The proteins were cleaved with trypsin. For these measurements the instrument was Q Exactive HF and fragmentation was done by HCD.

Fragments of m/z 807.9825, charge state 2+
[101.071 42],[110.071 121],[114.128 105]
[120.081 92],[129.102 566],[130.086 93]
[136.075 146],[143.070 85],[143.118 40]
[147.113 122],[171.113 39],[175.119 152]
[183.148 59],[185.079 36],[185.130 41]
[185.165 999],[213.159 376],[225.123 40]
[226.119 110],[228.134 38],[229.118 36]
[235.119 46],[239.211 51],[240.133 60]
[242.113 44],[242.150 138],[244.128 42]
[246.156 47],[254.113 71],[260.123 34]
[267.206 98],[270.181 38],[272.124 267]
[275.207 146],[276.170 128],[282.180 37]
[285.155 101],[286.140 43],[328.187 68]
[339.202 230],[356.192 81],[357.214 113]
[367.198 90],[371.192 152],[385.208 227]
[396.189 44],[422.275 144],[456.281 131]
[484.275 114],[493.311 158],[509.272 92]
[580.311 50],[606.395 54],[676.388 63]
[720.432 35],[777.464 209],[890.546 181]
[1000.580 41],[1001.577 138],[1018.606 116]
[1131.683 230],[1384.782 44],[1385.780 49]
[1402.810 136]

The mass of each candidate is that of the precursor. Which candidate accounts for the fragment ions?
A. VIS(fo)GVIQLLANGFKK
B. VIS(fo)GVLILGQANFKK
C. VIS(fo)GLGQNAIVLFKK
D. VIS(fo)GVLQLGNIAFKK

(D)
Count of matched b and y ions: 12 for A, 10 for B, 7 for C and 15 for D.

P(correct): 85%
Fragment assignments:
immonium Q: 101.071
immonium F: 120.081
y1-H2O: 129.102
y1-NH3: 130.086
internal-LG-CO: 143.118
y1: 147.113
internal-LG: 171.113
internal-IA: 185.130
a2: 185.165
b2: 213.159
internal-NI: 228.134
internal-IS(fo): 229.118
internal-LQ: 242.150
internal-S(fo)GV-H2O: 254.113
internal-GVL: 270.181
internal-S(fo)GV: 272.124
y2: 275.207
internal-FK: 276.170
internal-LGN: 285.155
internal-IS(fo)G: 286.140
b3: 328.187
internal-GNIA: 356.192
a4: 357.214
b4-H2O: 367.198
b4: 385.208
y3: 422.275
a5: 456.281
b5: 484.275
y4: 493.311
y5: 606.395
y6: 720.432
y7: 777.464
y8: 890.546
y9-NH3: 1001.577
y9: 1018.606
y10: 1131.683
y13-H2O: 1384.782
y13-NH3: 1385.780
y13: 1402.810